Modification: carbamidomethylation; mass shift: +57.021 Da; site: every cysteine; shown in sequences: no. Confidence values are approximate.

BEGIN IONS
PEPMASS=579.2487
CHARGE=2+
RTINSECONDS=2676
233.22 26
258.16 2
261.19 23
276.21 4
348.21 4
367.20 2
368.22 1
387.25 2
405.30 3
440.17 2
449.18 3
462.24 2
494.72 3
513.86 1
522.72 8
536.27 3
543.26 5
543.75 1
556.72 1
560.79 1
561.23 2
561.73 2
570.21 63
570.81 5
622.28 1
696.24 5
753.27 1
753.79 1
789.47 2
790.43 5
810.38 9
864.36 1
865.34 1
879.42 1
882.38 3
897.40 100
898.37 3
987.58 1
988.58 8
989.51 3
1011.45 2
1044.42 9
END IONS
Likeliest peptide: IFSNCMEEK (high)
PTMs: only the fixed ones
Chemical formula: C48H76N12O17S2
Precursor mass error: -5.6 ppm
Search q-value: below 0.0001
From protein: Tr-type G domain-containing protein (AB1Y20_000861, A0AB34K9V7)
Protein positions: 292-300
Observed mass: 1156.483 Da
Ion assignments:
m/z 233.22: a2
m/z 261.19: b2
m/z 276.21: y2
m/z 348.21: b3
m/z 405.30: y3
m/z 449.18: y7++
m/z 462.24: b4
m/z 522.72: y8++
m/z 536.27: y4
m/z 570.21: parent-H2O++
m/z 622.28: b5
m/z 696.24: y5
m/z 810.38: y6
m/z 882.38: b7
m/z 897.40: y7
m/z 898.37: y7 iso1
m/z 1011.45: b8
m/z 1044.42: y8

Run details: The sample was obtained from Prymnesium parvum. The sample: strain: 12B1; material: lyophilized cell pellet; extract: tryptic peptides (urea/SDS lysate). Digestion enzyme: trypsin. Tandem mass spectra were obtained on Orbitrap Fusion by means of CID fragmentation. Fragment tolerance: 0.5 m/z.